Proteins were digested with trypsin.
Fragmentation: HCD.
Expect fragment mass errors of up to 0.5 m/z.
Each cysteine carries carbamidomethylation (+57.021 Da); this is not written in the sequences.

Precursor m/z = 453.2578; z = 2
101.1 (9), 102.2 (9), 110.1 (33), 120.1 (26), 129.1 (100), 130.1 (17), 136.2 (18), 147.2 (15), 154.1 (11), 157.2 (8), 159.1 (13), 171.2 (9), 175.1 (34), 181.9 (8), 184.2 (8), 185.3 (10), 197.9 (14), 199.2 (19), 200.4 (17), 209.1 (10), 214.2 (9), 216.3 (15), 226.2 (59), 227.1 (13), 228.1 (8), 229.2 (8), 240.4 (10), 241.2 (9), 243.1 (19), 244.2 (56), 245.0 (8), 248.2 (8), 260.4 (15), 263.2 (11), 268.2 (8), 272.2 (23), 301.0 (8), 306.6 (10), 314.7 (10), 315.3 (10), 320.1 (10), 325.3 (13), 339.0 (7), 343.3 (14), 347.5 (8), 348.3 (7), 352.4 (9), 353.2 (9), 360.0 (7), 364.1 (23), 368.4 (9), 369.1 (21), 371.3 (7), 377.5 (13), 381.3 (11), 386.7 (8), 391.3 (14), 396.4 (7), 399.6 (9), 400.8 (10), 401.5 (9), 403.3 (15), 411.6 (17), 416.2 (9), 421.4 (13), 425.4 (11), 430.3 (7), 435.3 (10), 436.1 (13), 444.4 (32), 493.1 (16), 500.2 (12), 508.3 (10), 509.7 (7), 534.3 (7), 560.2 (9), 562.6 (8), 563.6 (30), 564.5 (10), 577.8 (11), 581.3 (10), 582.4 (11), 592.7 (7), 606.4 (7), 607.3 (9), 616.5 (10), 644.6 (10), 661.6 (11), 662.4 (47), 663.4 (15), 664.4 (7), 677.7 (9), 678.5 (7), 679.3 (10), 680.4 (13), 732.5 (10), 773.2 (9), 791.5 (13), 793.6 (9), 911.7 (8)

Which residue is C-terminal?
Lysine, K.

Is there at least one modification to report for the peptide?
Negative.

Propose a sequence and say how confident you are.
DKVATFPK
Estimated probability: 95%

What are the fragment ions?
129.1 = y1-H2O, 226.2 = b2-H2O or y2-H2O, 244.2 = y2 or b2, 662.4 = y6, 444.4 = prec-H2O²⁺, 120.1 = immonium F, 147.2 = y1, 663.4 = y6 isotope, 216.3 = a2, 343.3 = b3, 391.3 = y3, 325.3 = b3-H2O, 315.3 = a3

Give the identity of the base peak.
Assignment for m/z 129.1: y1-H2O, i.e. the last residue (K), charge 1+ after loss of water.

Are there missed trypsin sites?
1 (after K2).

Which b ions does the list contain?
b3.